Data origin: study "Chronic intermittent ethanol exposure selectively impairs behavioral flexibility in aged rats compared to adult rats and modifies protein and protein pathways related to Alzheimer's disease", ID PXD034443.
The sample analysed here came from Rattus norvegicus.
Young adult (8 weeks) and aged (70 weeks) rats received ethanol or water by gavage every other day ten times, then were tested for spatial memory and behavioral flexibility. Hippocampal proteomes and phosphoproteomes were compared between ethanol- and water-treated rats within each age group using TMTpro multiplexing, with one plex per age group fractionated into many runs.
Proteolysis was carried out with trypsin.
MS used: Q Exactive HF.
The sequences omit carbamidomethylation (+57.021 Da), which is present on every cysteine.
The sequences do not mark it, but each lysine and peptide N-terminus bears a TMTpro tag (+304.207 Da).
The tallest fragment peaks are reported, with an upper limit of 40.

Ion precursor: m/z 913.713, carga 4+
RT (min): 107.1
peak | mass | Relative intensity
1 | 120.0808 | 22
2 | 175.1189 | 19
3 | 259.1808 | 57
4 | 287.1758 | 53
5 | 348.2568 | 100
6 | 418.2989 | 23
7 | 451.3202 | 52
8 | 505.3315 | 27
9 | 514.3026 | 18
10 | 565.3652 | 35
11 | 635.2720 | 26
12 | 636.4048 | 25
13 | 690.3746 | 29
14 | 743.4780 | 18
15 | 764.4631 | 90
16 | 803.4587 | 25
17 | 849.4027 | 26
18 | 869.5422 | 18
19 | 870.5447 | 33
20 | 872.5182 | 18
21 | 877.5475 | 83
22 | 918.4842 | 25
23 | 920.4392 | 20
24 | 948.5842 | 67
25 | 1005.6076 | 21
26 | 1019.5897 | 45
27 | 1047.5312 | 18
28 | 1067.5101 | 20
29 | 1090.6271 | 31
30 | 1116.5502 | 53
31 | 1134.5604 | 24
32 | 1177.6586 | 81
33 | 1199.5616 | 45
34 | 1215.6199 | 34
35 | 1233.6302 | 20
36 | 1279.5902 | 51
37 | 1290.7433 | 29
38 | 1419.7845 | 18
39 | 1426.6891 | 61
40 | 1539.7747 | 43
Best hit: QAGELDESVLELTSQILGANPDFATLWNCR
Reliability: 90%
Next best: none in contention
Mods: only the fixed ones | Calculated monoisotopic mass: 3650.8211 Da | Explained intensity: 27% | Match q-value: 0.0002 | Taxon: Rattus norvegicus | Neutral mass: 3650.823 Da | Order not shown by the fragments: Q1-E4, L10-N20, P21-D22, T25-L26, W27-C29
Peak labels: 1116.5502 is b8-H2O, 1279.5902 is y10, 1215.6199 is b9-H2O, 690.3746 is b4, 849.4027 is y6, 635.2720 is y4, 803.4587 is b5, 918.4842 is b6, 1134.5604 is b8, 120.0808 is immonium F, 1233.6302 is b9, 1067.5101 is y8, 920.4392 is y7, 175.1189 is y1, 1047.5312 is b7